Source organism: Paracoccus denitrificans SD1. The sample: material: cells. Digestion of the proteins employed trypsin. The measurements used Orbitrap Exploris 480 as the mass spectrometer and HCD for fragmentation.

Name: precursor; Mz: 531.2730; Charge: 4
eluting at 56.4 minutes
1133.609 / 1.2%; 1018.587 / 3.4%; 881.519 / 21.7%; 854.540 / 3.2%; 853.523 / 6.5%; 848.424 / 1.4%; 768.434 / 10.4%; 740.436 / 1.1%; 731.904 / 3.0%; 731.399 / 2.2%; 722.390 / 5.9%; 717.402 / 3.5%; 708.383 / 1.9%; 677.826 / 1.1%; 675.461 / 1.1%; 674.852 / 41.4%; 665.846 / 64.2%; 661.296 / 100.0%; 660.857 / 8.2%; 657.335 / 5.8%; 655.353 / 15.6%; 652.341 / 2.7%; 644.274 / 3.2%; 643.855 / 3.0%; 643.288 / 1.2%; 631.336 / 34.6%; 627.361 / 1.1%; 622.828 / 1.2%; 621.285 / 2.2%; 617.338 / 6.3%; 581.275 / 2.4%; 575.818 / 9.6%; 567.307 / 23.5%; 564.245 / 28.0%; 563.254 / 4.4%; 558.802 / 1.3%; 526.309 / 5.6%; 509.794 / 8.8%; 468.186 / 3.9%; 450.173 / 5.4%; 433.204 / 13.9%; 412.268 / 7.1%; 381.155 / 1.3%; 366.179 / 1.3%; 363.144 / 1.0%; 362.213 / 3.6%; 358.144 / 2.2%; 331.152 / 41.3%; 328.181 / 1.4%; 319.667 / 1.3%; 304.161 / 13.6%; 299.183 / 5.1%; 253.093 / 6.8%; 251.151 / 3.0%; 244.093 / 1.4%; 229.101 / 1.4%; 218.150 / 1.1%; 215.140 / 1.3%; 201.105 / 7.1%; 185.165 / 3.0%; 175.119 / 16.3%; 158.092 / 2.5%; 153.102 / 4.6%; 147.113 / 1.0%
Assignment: RAALNEIIHDQSLPMEER, confident
Mods: none
Share of listed intensity explained: 87%
Cleavages seen: 15 of 17
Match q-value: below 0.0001
From protein: Small ribosomal subunit protein uS14 (rpsN, A1B040)
Location: 24-41
Peak identities:
* 175.119 = y1
* 304.161 = y2
* 433.204 = y3
* 564.245 = y4
* 661.296 = y5
* 331.152 = y5 2+
* 621.285 = y10 2+
* 677.826 = y11 2+
* 299.183 = b3
* 412.268 = b4
* 526.309 = b5
* 655.353 = b6
* 328.181 = b6 2+
* 768.434 = b7
* 881.519 = b8
* 1018.587 = b9
* 509.794 = b9 2+
* 1133.609 = b10
* 567.307 = b10 2+
* 631.336 = b11 2+
* 674.852 = b12 2+
* 731.399 = b13 2+
* 158.092 = y1-NH3
* 643.288 = y5-H2O
* 644.274 = y5-NH3
* 319.667 = b6-NH3 2+
* 622.828 = b11-NH3 2+
* 665.846 = b12-H2O 2+
* 722.390 = b13-H2O 2+
* 627.361 = a6
* 853.523 = a8
* 201.105 = internal PM-CO
* 229.101 = internal PM
* 244.093 = internal NE
* 251.151 = internal IH
* 253.093 = internal HD
* 358.144 = internal PME
* 366.179 = internal IHD
* 381.155 = internal HDQ
* 468.186 = internal HDQS
* 731.904 = b13 2+ 13C